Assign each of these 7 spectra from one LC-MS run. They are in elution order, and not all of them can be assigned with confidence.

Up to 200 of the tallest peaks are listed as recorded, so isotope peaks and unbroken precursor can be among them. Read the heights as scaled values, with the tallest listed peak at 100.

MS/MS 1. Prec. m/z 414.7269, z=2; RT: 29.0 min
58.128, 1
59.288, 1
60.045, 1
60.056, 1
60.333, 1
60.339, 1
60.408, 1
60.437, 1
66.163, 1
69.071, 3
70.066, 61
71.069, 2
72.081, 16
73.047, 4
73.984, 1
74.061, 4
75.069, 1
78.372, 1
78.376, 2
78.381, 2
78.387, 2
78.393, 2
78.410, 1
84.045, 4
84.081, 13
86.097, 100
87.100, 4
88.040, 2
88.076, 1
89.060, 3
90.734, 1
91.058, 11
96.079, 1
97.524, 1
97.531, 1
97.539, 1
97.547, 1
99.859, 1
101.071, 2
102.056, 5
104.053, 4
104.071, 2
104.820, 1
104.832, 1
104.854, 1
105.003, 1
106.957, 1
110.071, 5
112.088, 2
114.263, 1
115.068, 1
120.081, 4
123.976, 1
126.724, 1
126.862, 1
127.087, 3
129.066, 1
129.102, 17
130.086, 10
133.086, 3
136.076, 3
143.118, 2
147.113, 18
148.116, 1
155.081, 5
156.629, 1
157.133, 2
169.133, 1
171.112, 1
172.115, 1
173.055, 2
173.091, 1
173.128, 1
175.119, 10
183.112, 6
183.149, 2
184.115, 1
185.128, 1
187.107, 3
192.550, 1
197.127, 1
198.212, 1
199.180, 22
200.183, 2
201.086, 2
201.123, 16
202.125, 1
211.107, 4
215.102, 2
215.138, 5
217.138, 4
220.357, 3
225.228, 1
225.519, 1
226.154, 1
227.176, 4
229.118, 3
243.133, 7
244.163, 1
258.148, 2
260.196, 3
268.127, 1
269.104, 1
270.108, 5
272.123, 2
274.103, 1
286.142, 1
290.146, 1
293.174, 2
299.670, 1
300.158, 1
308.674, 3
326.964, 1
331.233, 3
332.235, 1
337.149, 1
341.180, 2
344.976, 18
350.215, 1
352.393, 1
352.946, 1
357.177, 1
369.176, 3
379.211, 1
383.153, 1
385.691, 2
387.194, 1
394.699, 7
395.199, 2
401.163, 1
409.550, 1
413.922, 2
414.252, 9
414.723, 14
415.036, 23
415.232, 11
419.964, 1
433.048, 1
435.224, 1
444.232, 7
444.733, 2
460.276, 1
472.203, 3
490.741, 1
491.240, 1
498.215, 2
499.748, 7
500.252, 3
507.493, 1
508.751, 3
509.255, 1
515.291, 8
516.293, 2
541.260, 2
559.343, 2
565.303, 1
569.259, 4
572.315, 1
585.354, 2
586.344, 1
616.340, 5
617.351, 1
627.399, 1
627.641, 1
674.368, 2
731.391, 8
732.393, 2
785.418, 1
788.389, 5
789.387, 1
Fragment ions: 147.113 = y1, 260.196 = y2, 331.233 = y3, 460.276 = y4, 559.343 = y5, 674.368 = y6, 731.391 = y7, 155.081 = b2, 270.108 = b3, 369.176 = b4, 498.215 = b5, 569.259 = b6, 129.102 = y1-18, 130.086 = y1-17, 127.087 = a2, 341.180 = a4, 541.260 = a6, 414.723 = parent(2+), 157.133 = int(AI-28), 173.055 = int(GD), 173.091 = int(EA-28), 185.128 = int(AI), 187.107 = int(DV-28), 201.086 = int(EA), 201.123 = int(VE-28), 211.107 = int(VE-18), 215.102 = int(DV), 229.118 = int(VE), 272.123 = int(GDV), 401.163 = int(GDVE), 70.066 = Imm-P, 72.081 = Imm-V, 84.045 = Imm-E-18, 84.081 = Imm-K-17, 86.097 = Imm-L/I, 88.040 = Imm-D, 102.056 = Imm-E, 71.069 = Imm-P isotope, 87.100 = Imm-L/I isotope, 148.116 = y1 isotope, 202.125 = int(VE-28) isotope, 332.235 = y3 isotope, 732.393 = y7 isotope
Peptide call: PGDVEAIK (0.85)
Modified residues: none; Elemental formula: C36H61N9O13; From protein: U2 small nuclear ribonucleoprotein A' (SNRPA1, P09661); Residues the ladder does not order: none

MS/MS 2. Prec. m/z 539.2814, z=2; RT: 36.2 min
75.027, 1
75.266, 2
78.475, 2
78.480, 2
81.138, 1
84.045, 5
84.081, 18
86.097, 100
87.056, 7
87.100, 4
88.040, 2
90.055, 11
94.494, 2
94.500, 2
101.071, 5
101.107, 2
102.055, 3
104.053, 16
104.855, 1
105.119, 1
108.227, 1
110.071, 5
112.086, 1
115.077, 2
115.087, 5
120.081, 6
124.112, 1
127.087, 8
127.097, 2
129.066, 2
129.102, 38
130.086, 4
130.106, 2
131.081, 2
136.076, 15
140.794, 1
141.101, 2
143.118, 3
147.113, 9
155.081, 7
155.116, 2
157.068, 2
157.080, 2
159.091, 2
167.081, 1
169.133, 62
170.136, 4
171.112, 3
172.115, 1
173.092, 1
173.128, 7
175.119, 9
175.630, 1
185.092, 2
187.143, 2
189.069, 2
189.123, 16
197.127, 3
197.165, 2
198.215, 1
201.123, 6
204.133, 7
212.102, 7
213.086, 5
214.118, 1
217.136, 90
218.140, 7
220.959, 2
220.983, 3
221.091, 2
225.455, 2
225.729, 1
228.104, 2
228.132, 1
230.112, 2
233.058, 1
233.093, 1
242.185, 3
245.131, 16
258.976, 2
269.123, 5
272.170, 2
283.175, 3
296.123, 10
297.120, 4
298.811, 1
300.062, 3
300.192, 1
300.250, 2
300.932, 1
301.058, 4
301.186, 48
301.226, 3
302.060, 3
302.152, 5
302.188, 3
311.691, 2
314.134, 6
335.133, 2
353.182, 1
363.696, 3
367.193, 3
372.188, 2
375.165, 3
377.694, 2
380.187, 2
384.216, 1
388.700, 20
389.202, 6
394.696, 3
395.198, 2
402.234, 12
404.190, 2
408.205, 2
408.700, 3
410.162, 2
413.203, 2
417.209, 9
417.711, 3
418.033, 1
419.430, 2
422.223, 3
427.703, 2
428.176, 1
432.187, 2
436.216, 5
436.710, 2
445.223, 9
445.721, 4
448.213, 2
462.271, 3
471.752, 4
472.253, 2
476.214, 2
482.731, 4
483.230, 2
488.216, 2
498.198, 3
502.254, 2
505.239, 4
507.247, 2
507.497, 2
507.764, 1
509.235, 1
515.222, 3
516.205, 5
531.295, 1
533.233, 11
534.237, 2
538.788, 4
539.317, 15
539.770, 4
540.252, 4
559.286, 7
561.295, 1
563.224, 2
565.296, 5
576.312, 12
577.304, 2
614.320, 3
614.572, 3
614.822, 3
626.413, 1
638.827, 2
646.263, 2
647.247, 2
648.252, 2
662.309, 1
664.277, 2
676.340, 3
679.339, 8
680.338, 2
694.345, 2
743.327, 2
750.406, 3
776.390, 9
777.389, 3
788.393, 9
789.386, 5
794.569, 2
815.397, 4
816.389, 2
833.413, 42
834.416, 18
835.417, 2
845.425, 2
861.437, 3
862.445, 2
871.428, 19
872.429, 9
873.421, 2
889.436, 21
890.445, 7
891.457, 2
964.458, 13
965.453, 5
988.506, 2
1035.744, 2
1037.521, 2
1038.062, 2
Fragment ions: 90.055 = y1, 189.123 = y2, 502.254 = y5, 242.185 = b2, 462.271 = b4, 576.312 = b5, 788.393 = b7, 394.696 = b7(2+), 889.436 = b8, 445.223 = b8(2+), 988.506 = b9, 171.112 = y2-18, 559.286 = b5-17, 871.428 = b8-18, 436.216 = b8-18(2+), 436.710 = b8-17(2+), 101.107 = a1, 296.123 = int(PDT-18), 314.134 = int(PDT), 335.133 = int(GYN), 375.165 = int(YNP), 413.203 = int(PDTV), 428.176 = int(NPDT), 432.187 = int(GYNP), 84.081 = Imm-K-17, 86.097 = Imm-L/I, 87.056 = Imm-N, 88.040 = Imm-D, 136.076 = Imm-Y, 87.100 = Imm-L/I isotope, 395.198 = b7(2+) isotope, 445.721 = b8(2+) isotope, 872.429 = b8-18 isotope, 890.445 = b8 isotope
Peptide call: KIGYNPDTVA (0.99)
Modified residues: none; Elemental formula: C48H76N12O16; Residues the ladder does not order: K1-I2, G3-Y4, P6-D7

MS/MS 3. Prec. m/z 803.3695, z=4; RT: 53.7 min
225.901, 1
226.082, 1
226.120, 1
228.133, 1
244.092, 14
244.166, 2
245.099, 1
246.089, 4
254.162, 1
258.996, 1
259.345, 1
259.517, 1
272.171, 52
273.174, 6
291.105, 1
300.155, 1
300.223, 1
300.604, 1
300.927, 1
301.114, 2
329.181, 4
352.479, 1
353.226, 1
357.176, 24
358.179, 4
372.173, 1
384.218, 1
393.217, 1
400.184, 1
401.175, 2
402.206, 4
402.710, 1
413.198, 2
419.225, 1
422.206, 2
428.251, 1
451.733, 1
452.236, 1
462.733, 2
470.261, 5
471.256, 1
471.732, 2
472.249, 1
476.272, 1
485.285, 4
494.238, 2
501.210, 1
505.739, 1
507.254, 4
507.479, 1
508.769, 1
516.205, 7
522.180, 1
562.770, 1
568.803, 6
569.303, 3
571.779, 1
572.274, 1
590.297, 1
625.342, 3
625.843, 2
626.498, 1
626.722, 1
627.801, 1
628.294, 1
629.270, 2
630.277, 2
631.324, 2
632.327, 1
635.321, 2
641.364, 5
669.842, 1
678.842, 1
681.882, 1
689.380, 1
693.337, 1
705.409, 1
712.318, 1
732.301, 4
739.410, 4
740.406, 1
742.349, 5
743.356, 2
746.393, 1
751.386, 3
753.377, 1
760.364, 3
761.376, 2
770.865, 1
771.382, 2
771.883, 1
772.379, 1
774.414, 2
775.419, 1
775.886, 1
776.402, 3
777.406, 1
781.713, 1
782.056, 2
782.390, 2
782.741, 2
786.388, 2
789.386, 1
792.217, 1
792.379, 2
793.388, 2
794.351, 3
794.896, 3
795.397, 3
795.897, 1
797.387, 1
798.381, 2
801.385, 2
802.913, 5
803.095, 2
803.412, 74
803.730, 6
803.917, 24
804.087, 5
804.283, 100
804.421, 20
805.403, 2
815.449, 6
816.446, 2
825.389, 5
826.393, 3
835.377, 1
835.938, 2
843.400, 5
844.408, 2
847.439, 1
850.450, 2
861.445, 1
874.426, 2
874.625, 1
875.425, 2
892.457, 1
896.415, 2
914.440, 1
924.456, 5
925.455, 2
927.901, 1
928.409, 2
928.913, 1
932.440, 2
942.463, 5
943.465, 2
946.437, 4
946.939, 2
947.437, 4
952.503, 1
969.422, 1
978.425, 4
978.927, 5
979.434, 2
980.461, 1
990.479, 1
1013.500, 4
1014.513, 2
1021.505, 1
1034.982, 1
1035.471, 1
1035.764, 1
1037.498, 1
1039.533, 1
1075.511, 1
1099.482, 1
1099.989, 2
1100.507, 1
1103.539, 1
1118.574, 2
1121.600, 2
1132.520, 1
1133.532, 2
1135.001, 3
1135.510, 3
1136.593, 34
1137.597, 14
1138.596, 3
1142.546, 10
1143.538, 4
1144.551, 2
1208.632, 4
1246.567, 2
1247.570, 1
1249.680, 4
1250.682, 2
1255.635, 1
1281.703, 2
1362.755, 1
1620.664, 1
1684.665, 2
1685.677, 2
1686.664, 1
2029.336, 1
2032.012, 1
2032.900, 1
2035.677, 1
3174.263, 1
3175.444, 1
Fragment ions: 272.171 = y2, 927.901 = y16(2+), 978.425 = y17(2+), 1034.982 = y18(2+), 1099.482 = y19(2+), 1135.001 = y20(2+), 372.173 = b3, 501.210 = b4, 629.270 = b5, 742.349 = b6, 843.400 = b7, 422.206 = b7(2+), 942.463 = b8, 471.732 = b8(2+), 1013.500 = b9, 507.254 = b9(2+), 1142.546 = b10, 571.779 = b10(2+), 1255.635 = b11, 678.842 = b12(2+), 771.382 = b14(2+), 896.415 = b16(2+), 254.162 = y2-18, 969.422 = y17-18(2+), 825.389 = b7-18, 413.198 = b7-18(2+), 924.456 = b8-18, 462.733 = b8-18(2+), 562.770 = b10-18(2+), 669.842 = b12-18(2+), 300.155 = int(VAE), 329.181 = int(ITN), 273.174 = y2 isotope, 630.277 = b5 isotope, 743.356 = b6 isotope, 771.883 = b14(2+) isotope, 772.379 = b14(2+) 2nd isotope, 826.393 = b7-18 isotope, 844.408 = b7 isotope, 925.455 = b8-18 isotope, 928.409 = y16(2+) isotope, 928.913 = y16(2+) 2nd isotope, 943.465 = b8 isotope, 978.927 = y17(2+) isotope, 979.434 = y17(2+) 2nd isotope, 1099.989 = y19(2+) isotope, 1135.510 = y20(2+) isotope
Peptide call: AYHEQLTVAEITNACFEPANQM(diox)VKCDPR (0.25) / AYHEQLTVAEITNACFEPANQMVKC(diox)DPR (0.10)
The doubt is over which residue is modified.

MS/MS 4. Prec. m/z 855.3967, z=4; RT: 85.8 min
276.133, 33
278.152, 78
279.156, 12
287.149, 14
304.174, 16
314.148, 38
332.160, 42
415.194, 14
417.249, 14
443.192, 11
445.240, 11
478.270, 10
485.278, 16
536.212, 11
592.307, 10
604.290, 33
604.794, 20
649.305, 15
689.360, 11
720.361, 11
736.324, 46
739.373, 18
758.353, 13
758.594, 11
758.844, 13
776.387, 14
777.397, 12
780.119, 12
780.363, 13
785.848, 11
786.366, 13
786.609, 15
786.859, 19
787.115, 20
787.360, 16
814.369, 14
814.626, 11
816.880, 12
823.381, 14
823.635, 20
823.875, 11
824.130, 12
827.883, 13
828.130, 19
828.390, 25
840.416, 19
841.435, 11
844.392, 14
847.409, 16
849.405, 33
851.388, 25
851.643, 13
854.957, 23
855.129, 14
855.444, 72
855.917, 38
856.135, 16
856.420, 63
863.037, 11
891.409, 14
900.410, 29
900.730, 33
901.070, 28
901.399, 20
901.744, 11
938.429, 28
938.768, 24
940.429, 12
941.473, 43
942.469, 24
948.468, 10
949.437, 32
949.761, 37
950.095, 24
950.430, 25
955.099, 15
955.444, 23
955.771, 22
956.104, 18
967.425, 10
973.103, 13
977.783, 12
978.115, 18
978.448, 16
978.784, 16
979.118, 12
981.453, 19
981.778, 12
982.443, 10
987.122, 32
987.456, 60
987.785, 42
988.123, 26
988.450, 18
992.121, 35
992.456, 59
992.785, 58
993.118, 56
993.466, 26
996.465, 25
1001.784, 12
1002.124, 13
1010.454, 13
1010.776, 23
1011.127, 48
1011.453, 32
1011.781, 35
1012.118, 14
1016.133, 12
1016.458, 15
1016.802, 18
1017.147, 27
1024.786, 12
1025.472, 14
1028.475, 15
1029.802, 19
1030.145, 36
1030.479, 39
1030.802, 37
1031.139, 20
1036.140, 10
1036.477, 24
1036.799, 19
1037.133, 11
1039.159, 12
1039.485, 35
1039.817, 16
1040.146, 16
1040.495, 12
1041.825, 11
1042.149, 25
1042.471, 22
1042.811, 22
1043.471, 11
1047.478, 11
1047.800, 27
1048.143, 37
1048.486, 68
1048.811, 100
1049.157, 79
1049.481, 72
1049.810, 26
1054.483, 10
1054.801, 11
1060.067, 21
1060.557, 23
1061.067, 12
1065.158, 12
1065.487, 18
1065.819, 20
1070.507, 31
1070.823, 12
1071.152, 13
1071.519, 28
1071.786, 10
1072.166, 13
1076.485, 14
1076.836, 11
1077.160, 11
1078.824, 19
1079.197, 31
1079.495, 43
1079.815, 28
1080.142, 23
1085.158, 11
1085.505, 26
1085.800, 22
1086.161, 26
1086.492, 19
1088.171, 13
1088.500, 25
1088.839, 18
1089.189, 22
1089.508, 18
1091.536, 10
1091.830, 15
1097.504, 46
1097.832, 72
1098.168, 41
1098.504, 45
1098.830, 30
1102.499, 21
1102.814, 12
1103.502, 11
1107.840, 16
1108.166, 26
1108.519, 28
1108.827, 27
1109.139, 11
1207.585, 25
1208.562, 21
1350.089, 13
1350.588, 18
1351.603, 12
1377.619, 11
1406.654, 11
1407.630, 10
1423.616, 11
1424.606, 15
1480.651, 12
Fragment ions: 278.152 = y2, 478.270 = y4, 592.307 = y5, 739.373 = y6, 840.416 = y7, 941.473 = y8, 1070.507 = y9, 1207.585 = y10, 604.290 = y10(2+), 1039.159 = y28(3+), 304.174 = b2, 1047.800 = b28(3+), 823.381 = y7-17, 287.149 = b2-17, 1406.654 = b12-17, 1097.504 = b20-18(2+), 279.156 = y2 isotope, 604.794 = y10(2+) isotope, 942.469 = y8 isotope, 1039.485 = y28(3+) isotope, 1039.817 = y28(3+) 2nd isotope, 1040.146 = y28(3+) 3rd isotope, 1048.143 = b28(3+) isotope, 1071.519 = y9 isotope
Peptide call: FRCPEALFQPSFLGM(ox)E(-h2o)SCGIHETTFNSIMK (0.10) / FRCPEALFQPSFLGM(ox)ES(-h2o)CGIHETTFNSIMK (0.10) / FRCPE(-h2o)ALFQPSFLGM(ox)ESCGIHETTFNSIMK (0.10) / FRCPEALFQPS(-h2o)FLGM(ox)ESCGIHETTFNSIMK (0.05)
The doubt is over which residue is modified.

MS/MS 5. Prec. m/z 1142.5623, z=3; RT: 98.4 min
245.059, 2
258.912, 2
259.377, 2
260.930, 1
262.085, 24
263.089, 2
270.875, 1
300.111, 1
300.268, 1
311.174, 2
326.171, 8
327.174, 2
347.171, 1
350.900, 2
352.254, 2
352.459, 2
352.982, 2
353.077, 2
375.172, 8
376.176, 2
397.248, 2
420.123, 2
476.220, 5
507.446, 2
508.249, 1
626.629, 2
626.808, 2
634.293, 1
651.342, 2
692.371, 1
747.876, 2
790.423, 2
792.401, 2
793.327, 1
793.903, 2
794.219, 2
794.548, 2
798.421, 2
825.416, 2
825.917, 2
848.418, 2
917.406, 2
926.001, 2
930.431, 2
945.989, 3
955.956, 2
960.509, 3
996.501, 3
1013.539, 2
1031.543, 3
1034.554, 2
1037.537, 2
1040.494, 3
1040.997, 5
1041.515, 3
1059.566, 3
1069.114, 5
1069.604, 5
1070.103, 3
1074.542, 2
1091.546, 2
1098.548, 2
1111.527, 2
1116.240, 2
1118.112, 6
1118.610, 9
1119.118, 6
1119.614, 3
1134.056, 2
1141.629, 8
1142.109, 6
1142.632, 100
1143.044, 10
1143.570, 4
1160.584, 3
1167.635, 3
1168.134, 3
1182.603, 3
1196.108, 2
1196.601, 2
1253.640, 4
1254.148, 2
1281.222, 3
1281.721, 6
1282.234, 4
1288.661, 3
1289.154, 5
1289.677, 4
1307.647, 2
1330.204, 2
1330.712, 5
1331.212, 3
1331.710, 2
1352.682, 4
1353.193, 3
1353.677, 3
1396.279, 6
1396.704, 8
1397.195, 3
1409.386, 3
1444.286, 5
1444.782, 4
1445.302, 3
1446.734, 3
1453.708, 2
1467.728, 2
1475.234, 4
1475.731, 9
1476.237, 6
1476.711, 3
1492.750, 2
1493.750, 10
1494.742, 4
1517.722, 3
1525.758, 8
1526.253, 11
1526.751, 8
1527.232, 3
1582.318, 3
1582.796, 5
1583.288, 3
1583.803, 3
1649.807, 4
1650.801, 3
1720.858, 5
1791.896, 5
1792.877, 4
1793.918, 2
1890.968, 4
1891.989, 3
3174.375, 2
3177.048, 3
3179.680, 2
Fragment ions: 790.423 = y7, 960.509 = y9, 1031.543 = y10, 1160.584 = y11, 1307.647 = y12, 1493.750 = y14, 1649.807 = y16, 825.416 = y16(2+), 1720.858 = y17, 1791.896 = y18, 1890.968 = y19, 945.989 = y19(2+), 1288.661 = y26(2+), 1352.682 = y27(2+), 1446.734 = y29(2+), 1475.234 = y30(2+), 1525.758 = y31(2+), 1582.318 = y32(2+), 262.085 = b2, 375.172 = b3, 476.220 = b4, 634.293 = b6, 1013.539 = y10-18, 1289.677 = y12-18, 1475.731 = y14-18, 1476.711 = y14-17, 245.059 = b2-17, 311.174 = b3-64, 1517.722 = b15-17, 347.171 = a3, 263.089 = b2 isotope, 376.176 = b3 isotope, 825.917 = y16(2+) isotope, 1289.154 = y26(2+) isotope, 1353.193 = y27(2+) isotope, 1494.742 = y14 isotope, 1526.253 = y31(2+) isotope, 1526.751 = y31(2+) 2nd isotope, 1650.801 = y16 isotope
Peptide call: NM(ox)ITGTSQADCAVLIVAAGVGEFEAGISKNGQTR isolated at M+1 (0.95)
Modified residues: oxidation on M2; Elemental formula: C143H238N42O51S2; Residues the ladder does not order: N1-M2, A9-I15, G19-V20, G21-E22, G26-I27, S28-R34

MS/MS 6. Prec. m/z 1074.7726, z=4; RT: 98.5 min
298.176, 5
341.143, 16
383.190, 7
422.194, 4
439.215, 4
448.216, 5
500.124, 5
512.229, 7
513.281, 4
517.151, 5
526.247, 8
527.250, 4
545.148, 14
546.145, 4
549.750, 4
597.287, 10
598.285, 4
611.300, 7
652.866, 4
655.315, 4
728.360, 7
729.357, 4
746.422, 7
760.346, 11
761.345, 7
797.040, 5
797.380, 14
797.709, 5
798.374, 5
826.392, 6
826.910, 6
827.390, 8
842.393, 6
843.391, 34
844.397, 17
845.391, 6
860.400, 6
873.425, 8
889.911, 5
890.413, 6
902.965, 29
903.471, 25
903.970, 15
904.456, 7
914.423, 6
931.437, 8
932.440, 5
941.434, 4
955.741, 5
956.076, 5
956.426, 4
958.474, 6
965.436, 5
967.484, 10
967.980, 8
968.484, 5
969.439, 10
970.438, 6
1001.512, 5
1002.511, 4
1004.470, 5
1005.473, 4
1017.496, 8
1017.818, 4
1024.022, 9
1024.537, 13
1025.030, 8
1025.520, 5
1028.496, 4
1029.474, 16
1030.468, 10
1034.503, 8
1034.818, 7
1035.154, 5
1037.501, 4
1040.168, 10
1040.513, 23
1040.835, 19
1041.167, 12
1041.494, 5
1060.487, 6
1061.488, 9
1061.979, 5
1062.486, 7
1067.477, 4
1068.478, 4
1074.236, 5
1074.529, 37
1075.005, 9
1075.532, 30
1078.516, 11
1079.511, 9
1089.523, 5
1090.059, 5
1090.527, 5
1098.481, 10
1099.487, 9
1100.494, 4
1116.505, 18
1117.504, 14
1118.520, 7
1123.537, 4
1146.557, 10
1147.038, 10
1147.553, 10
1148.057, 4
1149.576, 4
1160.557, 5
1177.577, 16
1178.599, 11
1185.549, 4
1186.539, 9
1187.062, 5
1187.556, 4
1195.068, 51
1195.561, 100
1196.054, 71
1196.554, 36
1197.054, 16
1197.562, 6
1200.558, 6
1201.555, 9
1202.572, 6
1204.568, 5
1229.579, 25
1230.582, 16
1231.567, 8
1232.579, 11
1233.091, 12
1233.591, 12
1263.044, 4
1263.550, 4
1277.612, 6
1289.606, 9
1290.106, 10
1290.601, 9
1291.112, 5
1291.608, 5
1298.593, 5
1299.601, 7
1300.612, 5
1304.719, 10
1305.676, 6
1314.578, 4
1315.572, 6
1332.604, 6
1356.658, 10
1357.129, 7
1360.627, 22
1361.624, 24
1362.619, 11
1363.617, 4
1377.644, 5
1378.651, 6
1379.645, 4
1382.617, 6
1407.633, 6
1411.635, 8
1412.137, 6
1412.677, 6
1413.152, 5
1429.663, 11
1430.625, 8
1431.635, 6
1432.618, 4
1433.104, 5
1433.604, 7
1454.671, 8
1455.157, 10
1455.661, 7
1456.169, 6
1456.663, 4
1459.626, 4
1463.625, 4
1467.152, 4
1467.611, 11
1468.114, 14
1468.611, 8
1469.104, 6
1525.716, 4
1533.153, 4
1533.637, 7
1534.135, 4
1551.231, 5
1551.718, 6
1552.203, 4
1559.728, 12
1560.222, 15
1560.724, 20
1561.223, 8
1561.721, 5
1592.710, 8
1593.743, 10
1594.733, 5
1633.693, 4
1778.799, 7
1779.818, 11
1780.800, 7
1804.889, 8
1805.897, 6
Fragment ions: 746.422 = y6, 1304.719 = y10, 652.866 = y10(2+), 1804.889 = y15, 902.965 = y15(2+), 967.484 = y16(2+), 1024.022 = y17(2+), 1089.523 = y18(2+), 1146.557 = y19(2+), 1232.579 = y21(2+), 1289.606 = y22(2+), 1454.671 = y25(2+), 1559.728 = y27(2+), 1040.168 = y27(3+), 448.216 = b4, 860.400 = b8, 931.437 = b9, 1078.516 = b10, 1177.577 = b11, 958.474 = y16-18(2+), 1195.068 = y20-18(2+), 1195.561 = y20-17(2+), 1551.231 = y27-17(2+), 842.393 = b8-18, 843.391 = b8-17, 914.423 = b9-17, 1060.487 = b10-18, 1061.488 = b10-17, 1160.557 = b11-17, 1149.576 = a11, 655.315 = int(PISGWN), 844.397 = b8-17 isotope, 903.471 = y15(2+) isotope, 903.970 = y15(2+) 2nd isotope, 932.440 = b9 isotope, 967.980 = y16(2+) isotope, 968.484 = y16(2+) 2nd isotope, 1062.486 = b10-17 isotope, 1079.511 = b10 isotope, 1196.054 = y20-17(2+) isotope, 1196.554 = y20-17(2+) 2nd isotope, 1197.054 = y20-17(2+) 3rd isotope, 1233.091 = y21(2+) isotope, 1233.591 = y21(2+) 2nd isotope, 1290.106 = y22(2+) isotope, 1290.601 = y22(2+) 2nd isotope, 1291.112 = y22(2+) 3rd isotope, 1560.222 = y27(2+) isotope, 1560.724 = y27(2+) 2nd isotope, 1561.223 = y27(2+) 3rd isotope, 1805.897 = y15 isotope
Peptide call: IGYNPDTVAFVPISGWNGDNMLEPSANMPWFKGWKVTR isolated at M+1 (0.80) / IGYNPDTVAFVPISGWN(deam)GDNMLEPSANMPWFKGWKVTR (0.05)
The extra dalton could be deamidation or an isotope peak.

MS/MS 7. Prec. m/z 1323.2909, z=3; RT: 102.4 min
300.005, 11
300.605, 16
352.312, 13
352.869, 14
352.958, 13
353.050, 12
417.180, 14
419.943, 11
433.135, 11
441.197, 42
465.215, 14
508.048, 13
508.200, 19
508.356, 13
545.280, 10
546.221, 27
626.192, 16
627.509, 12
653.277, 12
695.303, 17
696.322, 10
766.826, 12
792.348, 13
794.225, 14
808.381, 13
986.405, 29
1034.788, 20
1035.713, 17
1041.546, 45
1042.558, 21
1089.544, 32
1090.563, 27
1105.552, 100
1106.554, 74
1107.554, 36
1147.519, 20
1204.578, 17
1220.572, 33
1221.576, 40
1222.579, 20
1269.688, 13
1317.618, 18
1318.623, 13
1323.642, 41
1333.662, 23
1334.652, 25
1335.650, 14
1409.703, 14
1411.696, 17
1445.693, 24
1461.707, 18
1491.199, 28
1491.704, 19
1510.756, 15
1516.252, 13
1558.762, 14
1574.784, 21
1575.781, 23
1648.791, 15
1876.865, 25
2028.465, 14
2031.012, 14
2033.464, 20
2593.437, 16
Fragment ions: 465.215 = y4, 695.303 = y6, 808.381 = y7, 1105.552 = y10, 1220.572 = y11, 1333.662 = y12, 1461.707 = y13, 1574.784 = y14, 1491.199 = y26(2+), 417.180 = b4, 546.221 = b5, 986.405 = b9, 1317.618 = b23(2+), 1041.546 = y10-64, 433.135 = int(MGDE), 441.197 = int(PDLD), 653.277 = int(PDLDPD), 1042.558 = y10-64 isotope, 1106.554 = y10 isotope, 1107.554 = y10 2nd isotope, 1221.576 = y11 isotope, 1222.579 = y11 2nd isotope, 1491.704 = y26(2+) isotope, 1575.781 = y14 isotope
Peptide call: LMGDEPDLDPDIN(deam)KDFFESNVLQLDPSLLTENGM(ox)K isolated at M+1 (0.40) / LMGDEPDLDPDINKDFFESN(deam)VLQLDPSLLTENGM(ox)K isolated at M+1 (0.35) / LMGDEPDLDPDINKDFFESNVLQLDPSLLTENGM(ox)K isolated at M+2 (0.10)
The extra dalton could be deamidation or an isotope peak.

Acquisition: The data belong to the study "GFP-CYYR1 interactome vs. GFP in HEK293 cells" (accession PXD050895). Source species: Homo sapiens. Sample details: strain: HEK293; material: cell lysate; extract: GFP-Trap affinity pull-down. Proteins were cut into peptides with trypsin. For these measurements the instrument was Q Exactive HF-X and fragmentation was done by HCD.